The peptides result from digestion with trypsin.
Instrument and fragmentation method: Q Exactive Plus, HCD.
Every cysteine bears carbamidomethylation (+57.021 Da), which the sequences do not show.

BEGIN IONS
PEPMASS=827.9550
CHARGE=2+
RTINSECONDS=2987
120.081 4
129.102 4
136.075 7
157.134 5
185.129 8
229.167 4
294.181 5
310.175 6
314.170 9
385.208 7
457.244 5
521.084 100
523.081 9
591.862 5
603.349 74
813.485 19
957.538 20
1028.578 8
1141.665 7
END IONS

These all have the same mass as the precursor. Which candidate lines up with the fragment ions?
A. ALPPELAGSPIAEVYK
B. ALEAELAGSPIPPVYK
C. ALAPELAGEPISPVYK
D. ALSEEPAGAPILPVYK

Option: B; peptide: ALEAELAGSPIPPVYK. Count of matched b and y ions: 2 for A, 9 for B, 2 for C and 2 for D.

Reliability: firm
Peak annotations: y2 310.175 | y5 603.349 | y7 813.485 | y9 957.538 | y10 1028.578 | y11 1141.665 | b2 185.129 | b3 314.170 | b4 385.208 | y1-H2O 129.102 | a2 157.134 | int PPV 294.181 | int PPVY 457.244 | imm(Y) 136.075